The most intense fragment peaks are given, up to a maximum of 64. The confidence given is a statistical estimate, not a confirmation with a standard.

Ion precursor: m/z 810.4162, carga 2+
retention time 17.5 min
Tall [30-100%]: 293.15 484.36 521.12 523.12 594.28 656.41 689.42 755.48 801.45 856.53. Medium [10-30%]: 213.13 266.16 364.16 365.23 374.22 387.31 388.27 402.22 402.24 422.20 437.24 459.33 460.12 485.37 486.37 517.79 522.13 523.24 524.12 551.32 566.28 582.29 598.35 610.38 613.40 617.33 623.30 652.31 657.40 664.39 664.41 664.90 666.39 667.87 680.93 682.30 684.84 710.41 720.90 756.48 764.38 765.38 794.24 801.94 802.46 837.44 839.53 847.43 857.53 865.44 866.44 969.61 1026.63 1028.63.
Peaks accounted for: y3 = 387.31, y4 = 484.36, y6 = 656.41, y7 = 755.48, y8 = 856.53, y9 = 969.61, y10 = 1026.63, y13(2+) = 664.39, b2 = 293.15, b3 = 422.20, b4 = 523.12, b5 = 594.28, b7 = 764.38, b8 = 865.44, y8-NH3 = 839.53, b8-H2O = 847.43, a5 = 566.28, a6 = 623.30, parent-H2O(2+) = 801.45, y6 iso1 = 657.40, y7 iso1 = 756.48, y8 iso1 = 857.53
Best match: YEETAGLTVGDPVLR
Estimated probability: 99%
Modified residues: none; Calculated monoisotopic mass: 1618.8203 Da; Mass error: -1.5 ppm; Share of listed intensity explained: 48%; Bond coverage: 10 of 14; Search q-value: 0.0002; Species: Saccharomyces cerevisiae; Cleavage: one end was not made by the enzyme; Stretches of unproven order: Y1-E2, G10-D11, V13-R15

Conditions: Species of origin: Saccharomyces cerevisiae. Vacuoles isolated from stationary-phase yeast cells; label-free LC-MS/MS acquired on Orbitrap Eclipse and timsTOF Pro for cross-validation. Proteolytic enzyme: trypsin. Expect fragment mass errors of up to 0.5 m/z.